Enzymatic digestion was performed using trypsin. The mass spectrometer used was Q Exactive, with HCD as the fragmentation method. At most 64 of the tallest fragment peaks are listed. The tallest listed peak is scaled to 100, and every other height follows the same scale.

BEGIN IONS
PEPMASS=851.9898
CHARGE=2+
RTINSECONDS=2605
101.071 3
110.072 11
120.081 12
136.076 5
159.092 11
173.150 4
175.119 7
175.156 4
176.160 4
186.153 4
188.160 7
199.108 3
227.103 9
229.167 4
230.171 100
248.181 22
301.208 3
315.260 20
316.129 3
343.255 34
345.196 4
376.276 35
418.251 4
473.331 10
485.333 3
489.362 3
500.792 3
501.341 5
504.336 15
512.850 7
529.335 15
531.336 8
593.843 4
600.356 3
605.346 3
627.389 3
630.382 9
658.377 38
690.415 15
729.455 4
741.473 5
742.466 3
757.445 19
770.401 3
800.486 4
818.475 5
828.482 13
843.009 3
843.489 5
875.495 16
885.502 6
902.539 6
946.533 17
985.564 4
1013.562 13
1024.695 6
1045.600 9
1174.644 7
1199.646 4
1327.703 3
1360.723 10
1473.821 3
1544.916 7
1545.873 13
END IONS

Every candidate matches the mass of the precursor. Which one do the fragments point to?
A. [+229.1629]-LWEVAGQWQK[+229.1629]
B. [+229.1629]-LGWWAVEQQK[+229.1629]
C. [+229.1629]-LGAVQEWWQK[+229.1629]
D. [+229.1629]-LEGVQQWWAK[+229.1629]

Best fit: A
Matched b and y ions: 18 for A, 6 for B, 8 for C and 5 for D.

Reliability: high
Labelled peaks: {"y1": 376.276, "y2": 504.336, "y3": 690.415, "y4": 818.475, "y5": 875.495, "y6": 946.533, "y7": 1045.600, "y8": 1174.644, "y9": 1360.723, "b1": 343.255, "b2": 529.335, "b3": 658.377, "b4": 757.445, "b5": 828.482, "b6": 885.502, "b7": 1013.562, "b8": 1199.646, "b9": 1327.703, "a1": 315.260, "a2": 501.341, "a3": 630.382, "a4": 729.455, "a5": 800.486, "a7": 985.564, "internal WE": 316.129, "immonium Q": 101.071, "immonium W": 159.092, "tag ion": 230.171}